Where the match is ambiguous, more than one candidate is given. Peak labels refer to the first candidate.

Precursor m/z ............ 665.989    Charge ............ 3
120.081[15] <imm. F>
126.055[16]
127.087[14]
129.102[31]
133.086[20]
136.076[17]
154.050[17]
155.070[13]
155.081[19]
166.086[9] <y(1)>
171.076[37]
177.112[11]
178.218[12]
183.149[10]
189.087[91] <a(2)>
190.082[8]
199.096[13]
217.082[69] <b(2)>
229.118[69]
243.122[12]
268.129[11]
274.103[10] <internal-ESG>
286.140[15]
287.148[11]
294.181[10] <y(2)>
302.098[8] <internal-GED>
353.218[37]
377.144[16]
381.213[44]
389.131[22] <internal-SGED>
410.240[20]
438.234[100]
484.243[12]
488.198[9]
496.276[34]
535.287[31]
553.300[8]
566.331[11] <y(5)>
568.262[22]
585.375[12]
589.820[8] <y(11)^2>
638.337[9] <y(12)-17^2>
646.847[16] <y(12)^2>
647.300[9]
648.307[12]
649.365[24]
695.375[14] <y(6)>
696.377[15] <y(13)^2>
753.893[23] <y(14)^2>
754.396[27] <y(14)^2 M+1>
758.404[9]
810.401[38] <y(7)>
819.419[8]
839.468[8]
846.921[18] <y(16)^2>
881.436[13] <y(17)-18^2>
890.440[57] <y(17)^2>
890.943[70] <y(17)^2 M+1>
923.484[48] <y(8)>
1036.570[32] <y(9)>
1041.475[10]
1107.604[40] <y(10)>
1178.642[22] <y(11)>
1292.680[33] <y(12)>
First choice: SESGEDVNAAILDESGKKF (prob. 0.99)
Molecular formula: C84H134N22O34 | Calculated mass: 1994.9433 Da | Intensity explained: 48% | Cleavages seen: 14 of 18 | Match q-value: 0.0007 | Protein's organism: Homo sapiens | Precursor neutral mass: 1994.945 Da | Order not shown by the fragments: S1-E2, G4-E5, S15-K17

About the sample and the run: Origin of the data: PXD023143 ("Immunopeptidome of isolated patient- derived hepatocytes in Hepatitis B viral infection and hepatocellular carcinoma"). Origin (species): Homo sapiens. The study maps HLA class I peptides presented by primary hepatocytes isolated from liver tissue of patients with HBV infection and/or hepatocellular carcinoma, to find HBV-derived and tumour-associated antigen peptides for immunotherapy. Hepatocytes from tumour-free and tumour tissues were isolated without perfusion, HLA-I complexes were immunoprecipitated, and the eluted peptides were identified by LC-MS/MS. Experimental condition: extract: HLA-I bound peptides (immunoprecipitation). No digest: the peptides were measured without adding a protease. The fragmentation method was HCD, and the measurements were made on Orbitrap Fusion Lumos.